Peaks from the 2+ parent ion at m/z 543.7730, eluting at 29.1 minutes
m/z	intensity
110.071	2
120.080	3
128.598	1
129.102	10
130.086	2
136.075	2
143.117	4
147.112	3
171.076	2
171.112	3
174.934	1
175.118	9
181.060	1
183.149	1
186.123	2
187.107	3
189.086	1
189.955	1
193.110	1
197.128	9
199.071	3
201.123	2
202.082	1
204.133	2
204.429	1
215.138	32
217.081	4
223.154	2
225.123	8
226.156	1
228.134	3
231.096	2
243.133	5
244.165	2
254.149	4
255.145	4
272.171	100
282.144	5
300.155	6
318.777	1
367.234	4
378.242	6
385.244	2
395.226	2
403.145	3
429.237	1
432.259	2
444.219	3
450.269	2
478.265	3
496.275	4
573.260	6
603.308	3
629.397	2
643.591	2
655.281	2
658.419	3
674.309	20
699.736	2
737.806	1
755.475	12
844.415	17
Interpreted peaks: 175.118 [y1 +R] | 272.171 [y2 +P] | 444.219 [y4 +GD] | 573.260 [y5 +E] | 674.309 [y6 +T] | 844.415 [y8 +GL] | 243.133 [b2 +EI] | 300.155 [b3 +G] | 255.145 [y2-NH3] | 225.123 [b2-H2O] | 282.144 [b3-H2O] | 395.226 [b4-H2O] | 496.275 [b5-H2O] | 215.138 [a2] | 143.117 [internal-IG-CO] | 171.112 [internal-IG] | 231.096 [internal-TE] | 385.244 [internal-IGLT] | 403.145 [internal-TEGD]
Rank 1: EIGLTEGDPR
Estimated probability: 0.99
Modifications: none | Chemical formula: C45H75N13O18 | Calculated monoisotopic mass: 1085.5353 Da | Mass error: -3.5 ppm | Share of listed intensity explained: 66% | Backbone bonds with an ion: 7 of 9 | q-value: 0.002 | Source protein: TonB-dependent receptor (Fjoh_1260, A5FKG9) | Taxon: Flavobacterium johnsoniae | Neutral mass: 1085.531 Da | Order not shown by the fragments: E1-I2, G7-D8

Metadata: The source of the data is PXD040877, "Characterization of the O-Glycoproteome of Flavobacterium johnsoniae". The biological source of the sample is Flavobacterium johnsoniae UW101. Conditions of this sample: strain: UW101; extract: SDS-PAGE gel bands, trypsin digest. The protease used was trypsin. Data were collected on Orbitrap Fusion Lumos.